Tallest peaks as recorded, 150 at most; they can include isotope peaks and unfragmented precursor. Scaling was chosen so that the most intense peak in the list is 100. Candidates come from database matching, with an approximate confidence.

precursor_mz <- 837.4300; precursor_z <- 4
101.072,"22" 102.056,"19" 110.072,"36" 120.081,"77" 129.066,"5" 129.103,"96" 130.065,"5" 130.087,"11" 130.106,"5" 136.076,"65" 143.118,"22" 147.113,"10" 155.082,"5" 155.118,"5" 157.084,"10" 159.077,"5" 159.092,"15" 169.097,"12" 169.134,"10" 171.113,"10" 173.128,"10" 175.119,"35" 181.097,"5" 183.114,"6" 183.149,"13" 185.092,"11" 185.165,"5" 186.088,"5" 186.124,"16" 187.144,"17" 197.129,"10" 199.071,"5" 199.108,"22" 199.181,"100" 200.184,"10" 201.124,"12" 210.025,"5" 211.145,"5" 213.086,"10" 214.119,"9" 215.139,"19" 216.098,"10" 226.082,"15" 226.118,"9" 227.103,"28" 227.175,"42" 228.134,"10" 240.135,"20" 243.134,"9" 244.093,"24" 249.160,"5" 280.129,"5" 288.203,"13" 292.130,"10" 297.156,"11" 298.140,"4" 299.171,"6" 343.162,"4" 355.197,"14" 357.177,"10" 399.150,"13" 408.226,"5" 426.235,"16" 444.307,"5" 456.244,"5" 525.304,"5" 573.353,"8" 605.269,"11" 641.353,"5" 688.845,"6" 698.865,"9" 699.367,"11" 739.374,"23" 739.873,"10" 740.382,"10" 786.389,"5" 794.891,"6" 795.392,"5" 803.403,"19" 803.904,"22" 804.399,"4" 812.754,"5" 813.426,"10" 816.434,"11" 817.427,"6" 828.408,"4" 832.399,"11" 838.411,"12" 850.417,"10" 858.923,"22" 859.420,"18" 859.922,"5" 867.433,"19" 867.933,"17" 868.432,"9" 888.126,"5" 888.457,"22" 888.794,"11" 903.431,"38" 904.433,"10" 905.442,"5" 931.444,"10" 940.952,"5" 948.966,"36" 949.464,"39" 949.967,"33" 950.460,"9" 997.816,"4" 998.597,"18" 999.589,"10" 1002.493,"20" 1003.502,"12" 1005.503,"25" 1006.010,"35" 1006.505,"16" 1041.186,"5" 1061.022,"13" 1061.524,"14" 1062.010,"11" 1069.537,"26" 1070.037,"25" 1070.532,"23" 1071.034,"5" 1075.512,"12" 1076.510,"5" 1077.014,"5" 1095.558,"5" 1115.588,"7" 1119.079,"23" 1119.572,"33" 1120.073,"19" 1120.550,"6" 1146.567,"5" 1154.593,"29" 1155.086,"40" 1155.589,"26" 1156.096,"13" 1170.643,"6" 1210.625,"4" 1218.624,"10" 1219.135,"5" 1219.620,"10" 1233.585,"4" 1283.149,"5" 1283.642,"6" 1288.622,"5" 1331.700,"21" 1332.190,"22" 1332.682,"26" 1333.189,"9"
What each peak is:
  175.119 y1
  288.203 y2
  444.307 y3
  573.353 y4
  816.434 y6
  688.845 y11++
  739.374 y12++
  803.403 y13++
  867.433 y14++
  948.966 y15++
  1005.503 y16++
  1069.537 y17++
  1119.079 y18++
  1154.593 y19++
  1218.624 y20++
  812.754 y20+++
  1283.149 y21++
  1331.700 y22++
  888.126 y22+++
  227.175 b2
  1075.512 y8-NH3
  1288.622 y10-NH3
  794.891 y13-NH3++
  858.923 y14-NH3++
  1061.022 y17-NH3++
  199.181 a2
  143.118 internal AV-CO
  171.113 internal AV
  185.092 internal DP-CO
  186.088 internal AN
  186.124 internal NV-CO
  199.108 internal PE-CO
  213.086 internal DP
  214.119 internal NV
  215.139 internal IE-CO
  216.098 internal EN-CO
  226.082 internal EN-H2O
  227.103 internal PE
  228.134 internal VQ
  243.134 internal IE
  244.093 internal EN
  292.130 internal YQ
  299.171 internal AVQ
  355.197 internal PEK
  426.235 internal PEKA
  525.304 internal PEKAV
  101.072 immonium Q
  102.056 immonium E
  120.081 immonium F
  136.076 immonium Y
  200.184 a2 M+1
  739.873 y12++ M+1
  795.392 y13-NH3++ M+1
  803.904 y13++ M+1
  804.399 y13++ M+2
  859.420 y14-NH3++ M+1
  859.922 y14-NH3++ M+2
  867.933 y14++ M+1
  868.432 y14++ M+2
  949.464 y15++ M+1
  949.967 y15++ M+2
  1006.010 y16++ M+1
  1006.505 y16++ M+2
  1061.524 y17-NH3++ M+1
  1070.037 y17++ M+1
  1070.532 y17++ M+2
  1071.034 y17++ M+3
  1076.510 y8-NH3 M+1
  1119.572 y18++ M+1
  1120.073 y18++ M+2
  1155.086 y19++ M+1
  1155.589 y19++ M+2
  1156.096 y19++ M+3
  1219.135 y20++ M+1
  1283.642 y21++ M+1
  1332.190 y22++ M+1
  1332.682 y22++ M+2
  1333.189 y22++ M+3
Top hit: LIEN[Deamidated]VDPEKAVQLYQQTANVFENEERLR
P(correct): 80%
Next best: LIENVDPEKAVQLYQQTANVFENEERLR selected as M+1 [20%]
Protein: Gamma-soluble NSF attachment protein (NAPG, Q99747)
Location: 124-151
Taxon: Homo sapiens
Neutral mass: 3345.691 Da

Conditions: Sample origin: Homo sapiens. The sample: material: peripheral blood mononuclear cells; treatment: untreated control; extract: cytoplasmic proteins; method: LC-MS/MS, Q Exactive. Digest: trypsin. MS/MS fragmentation: HCD.